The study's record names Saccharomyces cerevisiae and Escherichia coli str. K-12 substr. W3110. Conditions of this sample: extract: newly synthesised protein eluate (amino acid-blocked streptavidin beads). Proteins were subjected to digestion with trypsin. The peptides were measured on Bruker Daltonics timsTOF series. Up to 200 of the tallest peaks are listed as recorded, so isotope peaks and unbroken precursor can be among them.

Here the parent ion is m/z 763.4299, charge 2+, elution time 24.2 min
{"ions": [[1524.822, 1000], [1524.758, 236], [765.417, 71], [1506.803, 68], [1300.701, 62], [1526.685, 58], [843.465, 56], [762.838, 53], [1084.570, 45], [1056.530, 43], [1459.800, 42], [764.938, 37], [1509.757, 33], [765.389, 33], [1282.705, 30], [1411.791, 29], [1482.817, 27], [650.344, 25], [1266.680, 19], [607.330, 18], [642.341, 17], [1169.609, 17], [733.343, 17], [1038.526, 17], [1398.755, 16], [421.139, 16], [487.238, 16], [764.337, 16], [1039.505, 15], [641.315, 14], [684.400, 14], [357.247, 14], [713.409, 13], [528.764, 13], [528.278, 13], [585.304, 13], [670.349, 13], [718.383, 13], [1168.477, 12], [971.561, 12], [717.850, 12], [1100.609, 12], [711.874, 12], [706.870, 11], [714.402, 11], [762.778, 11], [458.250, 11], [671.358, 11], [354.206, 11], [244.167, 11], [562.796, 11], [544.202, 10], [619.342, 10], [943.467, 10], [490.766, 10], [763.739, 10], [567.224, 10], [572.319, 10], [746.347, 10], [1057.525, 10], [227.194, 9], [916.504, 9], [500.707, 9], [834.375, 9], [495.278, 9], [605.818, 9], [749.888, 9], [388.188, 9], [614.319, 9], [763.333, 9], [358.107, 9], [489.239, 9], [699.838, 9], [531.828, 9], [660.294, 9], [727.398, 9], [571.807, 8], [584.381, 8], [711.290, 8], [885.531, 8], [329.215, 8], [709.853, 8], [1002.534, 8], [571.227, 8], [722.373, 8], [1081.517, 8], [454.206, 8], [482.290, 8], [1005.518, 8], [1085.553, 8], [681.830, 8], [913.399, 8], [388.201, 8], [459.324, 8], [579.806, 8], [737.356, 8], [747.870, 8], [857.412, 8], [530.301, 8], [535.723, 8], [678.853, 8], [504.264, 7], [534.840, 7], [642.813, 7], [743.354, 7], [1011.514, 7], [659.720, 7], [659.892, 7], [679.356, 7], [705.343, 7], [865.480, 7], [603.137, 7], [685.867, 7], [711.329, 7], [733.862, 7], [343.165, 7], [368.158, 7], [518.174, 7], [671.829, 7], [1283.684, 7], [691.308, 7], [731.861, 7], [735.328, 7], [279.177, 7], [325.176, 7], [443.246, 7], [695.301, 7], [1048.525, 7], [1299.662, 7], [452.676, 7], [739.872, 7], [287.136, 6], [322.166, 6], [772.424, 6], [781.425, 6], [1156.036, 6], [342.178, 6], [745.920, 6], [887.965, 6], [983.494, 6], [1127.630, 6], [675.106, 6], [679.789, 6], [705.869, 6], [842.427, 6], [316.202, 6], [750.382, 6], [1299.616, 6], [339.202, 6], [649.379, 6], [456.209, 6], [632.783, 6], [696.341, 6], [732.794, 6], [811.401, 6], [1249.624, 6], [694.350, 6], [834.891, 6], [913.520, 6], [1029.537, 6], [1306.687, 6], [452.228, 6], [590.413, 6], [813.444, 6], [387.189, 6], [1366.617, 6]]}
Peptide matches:
  LLSKQNEENLLPK [fairly high]
Calculated mass: 1524.8512 Da | Matched intensity: 9% | Bond coverage: 8 of 12 | Protein: Uronate isomerase (uxaC, Q8XAI7) | Organism: Escherichia coli | Order taken from the database: S3-K4, Q5-N6, P12-K13
Ions assigned:
244.167 y2
357.247 y3
528.764 b9^2
584.381 y5
585.304 b10^2
650.344 y11^2
684.400 b6
713.409 y6
813.444 b7
1038.526 b9-H2O
1039.505 b9-NH3
1056.530 b9
1057.525 b9 iso1
1084.570 y9
1169.609 b10
1282.705 b11
1299.662 y11